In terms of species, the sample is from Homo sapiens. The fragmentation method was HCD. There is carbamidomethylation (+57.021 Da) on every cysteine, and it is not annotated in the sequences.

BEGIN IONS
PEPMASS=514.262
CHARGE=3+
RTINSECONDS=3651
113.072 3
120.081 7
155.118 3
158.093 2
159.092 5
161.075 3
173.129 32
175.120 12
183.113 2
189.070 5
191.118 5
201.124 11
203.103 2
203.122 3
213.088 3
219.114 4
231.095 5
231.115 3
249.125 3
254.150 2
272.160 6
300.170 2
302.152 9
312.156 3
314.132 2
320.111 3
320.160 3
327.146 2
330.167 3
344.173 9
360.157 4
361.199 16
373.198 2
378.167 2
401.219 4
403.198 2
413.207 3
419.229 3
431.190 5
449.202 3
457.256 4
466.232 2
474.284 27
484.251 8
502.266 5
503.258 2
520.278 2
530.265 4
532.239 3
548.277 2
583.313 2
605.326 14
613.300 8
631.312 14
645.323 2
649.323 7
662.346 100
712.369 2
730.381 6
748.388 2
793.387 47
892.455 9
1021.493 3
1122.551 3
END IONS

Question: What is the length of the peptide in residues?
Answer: A total of 13 residues.

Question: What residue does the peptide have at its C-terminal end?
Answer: Arginine (R)

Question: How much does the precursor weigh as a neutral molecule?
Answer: It is 1539.764 Da, since (m/z − 1.00728) × 3 gives that value.

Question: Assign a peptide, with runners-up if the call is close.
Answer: TVAFTEVMGMLWR [99%]

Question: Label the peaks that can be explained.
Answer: 120.081: Imm-F | 158.093: y1-NH3 | 159.092: Imm-W | 161.075: internal MG-CO | 173.129: a2 | 175.120: y1 | 183.113: b2-H2O | 189.070: internal MG | 191.118: internal AF-CO | 201.124: b2 | 203.122: internal VM-CO | 219.114: internal AF | 231.115: internal VM | 249.125: internal FT | 254.150: b3-H2O | 272.160: b3 | 300.170: internal LW | 302.152: internal GML | 312.156: internal TEV-H2O | 320.111: internal MGM | 320.160: internal AFT | 330.167: internal TEV | 344.173: y2-NH3 | 360.157: internal EVM | 361.199: y2 | 378.167: internal FTE | 401.219: b4-H2O | 419.229: b4 | 449.202: internal AFTE | 457.256: y3-NH3 | 474.284: y3 | 502.266: b5-H2O | 520.278: b5 | 605.326: y4 | 631.312: b6-H2O | 645.323: y5-NH3 | 649.323: b6 | 662.346: y5 | 730.381: b7-H2O | 748.388: b7 | 793.387: y6 | 892.455: y7 | 1021.493: y8 | 1122.551: y9